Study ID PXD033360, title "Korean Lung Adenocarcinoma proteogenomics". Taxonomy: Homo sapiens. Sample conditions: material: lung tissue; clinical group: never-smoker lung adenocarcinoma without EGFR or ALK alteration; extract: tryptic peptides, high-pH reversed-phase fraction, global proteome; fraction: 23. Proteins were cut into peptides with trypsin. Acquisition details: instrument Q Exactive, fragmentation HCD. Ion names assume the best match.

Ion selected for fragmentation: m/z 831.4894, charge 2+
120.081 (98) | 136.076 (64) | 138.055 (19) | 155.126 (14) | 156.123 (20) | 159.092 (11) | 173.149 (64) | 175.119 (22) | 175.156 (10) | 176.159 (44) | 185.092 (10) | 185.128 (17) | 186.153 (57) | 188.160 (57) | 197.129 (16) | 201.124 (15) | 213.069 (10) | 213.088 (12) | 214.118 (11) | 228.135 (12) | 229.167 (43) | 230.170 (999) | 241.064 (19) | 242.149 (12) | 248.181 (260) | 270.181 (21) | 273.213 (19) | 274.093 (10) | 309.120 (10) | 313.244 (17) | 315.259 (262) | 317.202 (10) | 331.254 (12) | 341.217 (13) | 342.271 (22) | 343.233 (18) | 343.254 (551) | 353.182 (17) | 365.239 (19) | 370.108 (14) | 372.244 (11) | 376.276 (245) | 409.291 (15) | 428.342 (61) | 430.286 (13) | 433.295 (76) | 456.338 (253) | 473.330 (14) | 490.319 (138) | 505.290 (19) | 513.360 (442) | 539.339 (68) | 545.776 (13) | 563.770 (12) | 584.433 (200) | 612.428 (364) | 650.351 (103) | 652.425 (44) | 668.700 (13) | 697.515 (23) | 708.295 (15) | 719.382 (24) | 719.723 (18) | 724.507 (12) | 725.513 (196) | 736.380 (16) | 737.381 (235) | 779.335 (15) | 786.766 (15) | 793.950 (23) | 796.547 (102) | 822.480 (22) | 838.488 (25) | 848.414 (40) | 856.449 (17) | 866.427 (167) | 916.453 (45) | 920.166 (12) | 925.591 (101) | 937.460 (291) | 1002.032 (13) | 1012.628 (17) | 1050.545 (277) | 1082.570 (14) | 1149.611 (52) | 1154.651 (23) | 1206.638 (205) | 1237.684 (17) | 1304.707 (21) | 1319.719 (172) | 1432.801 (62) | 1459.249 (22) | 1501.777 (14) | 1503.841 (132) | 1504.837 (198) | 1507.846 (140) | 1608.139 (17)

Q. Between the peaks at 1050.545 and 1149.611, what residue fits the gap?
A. gap=99.066; residue=valine (V); residue mass=99.068

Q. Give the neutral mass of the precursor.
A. Taking the proton mass 1.00728 off the m/z and then multiplying by 2 gives 1660.964 Da.

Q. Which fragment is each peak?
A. 376.28 y1 | 433.30 y2 | 490.32 y3 | 650.35 y4 | 737.38 y5 | 866.43 y6 | 937.46 y7 | 1050.55 y8 | 1149.61 y9 | 1206.64 y10 | 1319.72 y11 | 343.25 b1 | 456.34 b2 | 513.36 b3 | 612.43 b4 | 725.51 b5 | 796.55 b6 | 925.59 b7 | 1012.63 b8 | 848.41 y6-18 | 1154.65 b9-18 | 315.26 a1 | 428.34 a2 | 584.43 a4 | 697.52 a5 | 822.48 prec-18^2 | 185.13 int(LA) | 270.18 int(LGV) | 341.22 int(GVLA) | 230.17 tag ion

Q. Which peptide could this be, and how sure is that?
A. (tmt)-LLGVLAESC(cam)GGK(tmt) - 99%

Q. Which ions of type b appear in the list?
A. b1, b2, b3, b4, b5, b6, b7 and b8.

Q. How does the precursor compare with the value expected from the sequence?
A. With a calculated m/z of 831.4867, the error comes to +3.3 ppm.

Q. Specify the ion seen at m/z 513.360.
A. The peak at m/z 513.360 is b3: the first 3 residues (LLG), charge 1+.

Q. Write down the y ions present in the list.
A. y1, y2, y3, y4, y5, y6, y7, y8, y9, y10 and y11.